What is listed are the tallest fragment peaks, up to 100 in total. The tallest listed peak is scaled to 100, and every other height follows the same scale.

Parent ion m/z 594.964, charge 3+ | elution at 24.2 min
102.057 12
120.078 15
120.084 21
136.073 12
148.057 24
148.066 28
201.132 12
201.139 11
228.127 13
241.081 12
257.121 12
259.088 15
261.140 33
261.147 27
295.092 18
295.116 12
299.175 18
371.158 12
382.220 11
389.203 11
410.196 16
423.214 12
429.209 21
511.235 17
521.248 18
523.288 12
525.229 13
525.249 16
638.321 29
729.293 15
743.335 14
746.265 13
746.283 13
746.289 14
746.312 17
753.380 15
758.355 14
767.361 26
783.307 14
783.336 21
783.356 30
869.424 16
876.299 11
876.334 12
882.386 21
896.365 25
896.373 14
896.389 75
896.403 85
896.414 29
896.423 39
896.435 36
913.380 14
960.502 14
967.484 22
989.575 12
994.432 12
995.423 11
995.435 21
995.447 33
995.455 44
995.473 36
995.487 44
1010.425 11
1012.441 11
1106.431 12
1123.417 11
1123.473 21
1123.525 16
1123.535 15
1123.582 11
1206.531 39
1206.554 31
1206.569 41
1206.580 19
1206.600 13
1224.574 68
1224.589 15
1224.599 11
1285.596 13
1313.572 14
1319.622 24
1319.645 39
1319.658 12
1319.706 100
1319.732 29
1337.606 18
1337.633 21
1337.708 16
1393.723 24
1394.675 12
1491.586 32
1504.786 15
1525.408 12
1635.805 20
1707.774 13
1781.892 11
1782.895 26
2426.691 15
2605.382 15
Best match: LPPSQDEEVQTIGQIE (99%)
Elemental formula: C76H123N19O30 | Monoisotopic mass: 1781.8683 Da | Bonds covered: 11 of 15 | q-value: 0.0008 | Protein match: Ribonuclease T2 (RNASET2, O00584) | Residues: 185-200 | Neutral mass: 1781.870 Da | Residues the ladder does not order: L1-Q5
Fragment ions: 148.057 y1, 261.147 y2, 389.203 y3, 523.288 b5, 638.321 b6, 767.361 b7, 896.403 b8, 995.473 b9, 1123.525 b10, 1224.574 b11, 1337.633 b12, 1394.675 b13, 1635.805 b15, 429.209 y4-NH3, 1206.569 b11-H2O, 1319.645 b12-H2O, 967.484 a9, 1782.895 prec, 299.175 internal IGQ, 525.229 internal PPSQD, 102.057 immonium E

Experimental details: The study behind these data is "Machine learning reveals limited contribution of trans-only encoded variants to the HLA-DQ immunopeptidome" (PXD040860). Sample origin: Homo sapiens. Experimental condition: run type: fraction series; strain: IHW09031; material: HLA-homozygous B lymphoblastoid cells; medium: RPMI with 15% fetal bovine serum and sodium pyruvate; extract: HLA-DQ-bound peptides (SPVL3 antibody affinity eluate); fraction: RP-HPLC fraction 21. The peptides were not produced by a protease digestion step. MS instrument: TripleTOF 5600.